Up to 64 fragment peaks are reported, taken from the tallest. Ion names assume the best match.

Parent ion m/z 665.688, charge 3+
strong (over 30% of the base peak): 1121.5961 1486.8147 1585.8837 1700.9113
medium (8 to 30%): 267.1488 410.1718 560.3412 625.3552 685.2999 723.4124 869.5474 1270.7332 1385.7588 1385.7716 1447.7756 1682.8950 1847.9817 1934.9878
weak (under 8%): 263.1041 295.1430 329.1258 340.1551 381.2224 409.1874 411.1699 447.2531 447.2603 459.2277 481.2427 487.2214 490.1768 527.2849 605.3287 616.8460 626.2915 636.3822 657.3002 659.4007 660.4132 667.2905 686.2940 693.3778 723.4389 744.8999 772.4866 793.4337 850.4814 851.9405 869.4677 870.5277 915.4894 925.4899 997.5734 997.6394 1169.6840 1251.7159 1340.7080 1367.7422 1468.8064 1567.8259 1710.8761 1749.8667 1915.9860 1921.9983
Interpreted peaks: 447.2531 (y4); 560.3412 (y5); 659.4007 (y6); 772.4866 (y7); 869.5474 (y8); 997.6394 (y9); 1169.6840 (y11); 1270.7332 (y12); 1385.7588 (y13); 693.3778 (y13^2); 1486.8147 (y14); 1585.8837 (y15); 793.4337 (y15^2); 1700.9113 (y16); 1847.9817 (y17); 295.1430 (b2); 410.1718 (b3); 1749.8667 (b16); 1367.7422 (y13-H2O); 1468.8064 (y14-H2O); 1682.8950 (y16-H2O); 915.4894 (y17-H2O^2); 267.1488 (a2); 263.1041 (int. FN(+0.98))
Plausible peptides:
1) FFN(+0.98)VTN(+0.98)TGDKPLVLSNVK, 70%
2) FFNVTN(+0.98)TGDKPLVLSNVK with an M+1 precursor, 30%

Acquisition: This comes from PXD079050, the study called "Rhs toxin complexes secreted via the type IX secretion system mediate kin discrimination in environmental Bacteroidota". Species sampled: Chryseobacterium nematophagum. The peptides result from digestion with trypsin. The mass spectrometer was timsTOF HT.